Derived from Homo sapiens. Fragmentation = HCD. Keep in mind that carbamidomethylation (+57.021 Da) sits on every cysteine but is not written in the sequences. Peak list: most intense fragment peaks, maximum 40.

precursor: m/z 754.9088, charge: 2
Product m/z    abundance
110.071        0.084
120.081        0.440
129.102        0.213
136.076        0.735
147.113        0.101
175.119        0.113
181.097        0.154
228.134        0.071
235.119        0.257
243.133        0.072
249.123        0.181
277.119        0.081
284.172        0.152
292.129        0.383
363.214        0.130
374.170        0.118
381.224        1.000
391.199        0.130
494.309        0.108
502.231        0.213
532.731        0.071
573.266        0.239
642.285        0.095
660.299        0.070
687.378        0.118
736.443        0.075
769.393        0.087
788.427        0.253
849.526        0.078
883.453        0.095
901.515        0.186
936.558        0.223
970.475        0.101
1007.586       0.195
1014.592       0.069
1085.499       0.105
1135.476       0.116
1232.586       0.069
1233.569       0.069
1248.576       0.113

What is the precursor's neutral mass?
M = (m/z − 1.00728) × 2 = 1507.803 Da.

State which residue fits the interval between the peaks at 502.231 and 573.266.
Observed difference: 71.035. Matching residue: alanine (A). Residue mass: 71.037.

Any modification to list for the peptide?
Yes. On the peptide: cyclisation to pyroglutamate on the N-terminus.

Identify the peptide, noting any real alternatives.
(-17.03)-QVYQASLELIPHK - 99%

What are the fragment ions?
- y3, 381.224
- imm. Y, 136.076
- internal YQ, 292.129
- internal PH, 235.119
- b5, 573.266
- y8, 936.558
- b4, 502.231
- y1-H2O, 129.102
- y9, 1007.586
- y2, 284.172
- y3-H2O, 363.214
- internal VYQ, 391.199
- b3, 374.170
- y4, 494.309
- y1, 147.113
- b6-H2O, 642.285
- imm. H, 110.071
- y7, 849.526
- internal LE, 243.133
- b6, 660.299

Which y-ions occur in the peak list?
y1, y2, y3, y4, y7, y8 and y9.